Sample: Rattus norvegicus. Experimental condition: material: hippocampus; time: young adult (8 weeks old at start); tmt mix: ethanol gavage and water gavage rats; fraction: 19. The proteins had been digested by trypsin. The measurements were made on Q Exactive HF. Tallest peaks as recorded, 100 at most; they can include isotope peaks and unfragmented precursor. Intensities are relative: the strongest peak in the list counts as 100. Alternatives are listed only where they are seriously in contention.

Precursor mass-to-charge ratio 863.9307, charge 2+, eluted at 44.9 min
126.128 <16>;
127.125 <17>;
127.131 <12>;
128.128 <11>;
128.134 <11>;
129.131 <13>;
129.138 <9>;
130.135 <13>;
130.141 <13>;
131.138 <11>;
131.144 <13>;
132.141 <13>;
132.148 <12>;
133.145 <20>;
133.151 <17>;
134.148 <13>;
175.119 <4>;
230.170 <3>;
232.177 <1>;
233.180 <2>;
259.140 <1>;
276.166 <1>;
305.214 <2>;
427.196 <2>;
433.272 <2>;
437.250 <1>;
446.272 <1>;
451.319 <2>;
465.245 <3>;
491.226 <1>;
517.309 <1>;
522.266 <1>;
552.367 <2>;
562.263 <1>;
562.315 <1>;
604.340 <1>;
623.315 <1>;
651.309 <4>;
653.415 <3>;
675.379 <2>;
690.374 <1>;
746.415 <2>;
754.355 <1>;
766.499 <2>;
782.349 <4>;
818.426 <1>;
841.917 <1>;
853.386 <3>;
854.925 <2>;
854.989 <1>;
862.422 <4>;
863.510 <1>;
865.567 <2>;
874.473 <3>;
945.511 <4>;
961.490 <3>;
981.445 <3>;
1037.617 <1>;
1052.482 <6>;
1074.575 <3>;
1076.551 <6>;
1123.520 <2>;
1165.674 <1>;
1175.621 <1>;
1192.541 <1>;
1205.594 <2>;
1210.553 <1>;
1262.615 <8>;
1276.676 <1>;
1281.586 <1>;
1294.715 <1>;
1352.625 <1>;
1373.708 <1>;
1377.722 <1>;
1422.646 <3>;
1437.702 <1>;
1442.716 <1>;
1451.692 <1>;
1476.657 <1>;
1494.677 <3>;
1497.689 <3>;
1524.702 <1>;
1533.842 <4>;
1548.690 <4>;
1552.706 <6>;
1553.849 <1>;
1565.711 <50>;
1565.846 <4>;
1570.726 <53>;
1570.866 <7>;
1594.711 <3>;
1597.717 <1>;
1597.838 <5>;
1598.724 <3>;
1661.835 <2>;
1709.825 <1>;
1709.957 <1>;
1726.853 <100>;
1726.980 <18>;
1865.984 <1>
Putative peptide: (tmtpro)-C(cam)GEMAQAASAAVTR [99%]
Mods: a TMTpro tag on the N-terminus and carbamidomethylation on C1; Chemical formula: C63[13C]7H120N20[15N]2O24S2; Explained intensity: 64%; Bond coverage: 13 of 13; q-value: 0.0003
Annotation: 1726.853 (parent) | 133.145 (reporter ion) | 133.151 (reporter ion) | 127.125 (reporter ion) | 126.128 (reporter ion) | 129.131 (reporter ion) | 131.144 (reporter ion) | 134.148 (reporter ion) | 130.141 (reporter ion) | 130.135 (reporter ion) | 132.141 (reporter ion) | 127.131 (reporter ion) | 132.148 (reporter ion) | 131.138 (reporter ion) | 128.128 (reporter ion) | 128.134 (reporter ion) | 129.138 (reporter ion) | 1262.615 (y13) | 1052.482 (b7) | 1076.551 (y11) | 651.309 (b3) | 175.119 (y1) | 945.511 (y10) | 782.349 (b4) | 853.386 (b5) | 981.445 (b6) | 465.245 (b1) | 874.473 (y9) | 305.214 (intact tag) | 746.415 (y8) | 854.925 (parent-H2O(2+)) | 1123.520 (b8) | 675.379 (y7) | 1205.594 (y12) | 1352.625 (b11) | 259.140 (y2-NH3) | 1192.541 (b9-H2O) | 604.340 (y6) | 437.250 (a1) | 1210.553 (b9) | 1281.586 (b10) | 623.315 (a3) | 517.309 (y5) | 276.166 (y2) | 522.266 (b2) | 446.272 (y4) | 1451.692 (b12) | 754.355 (a4)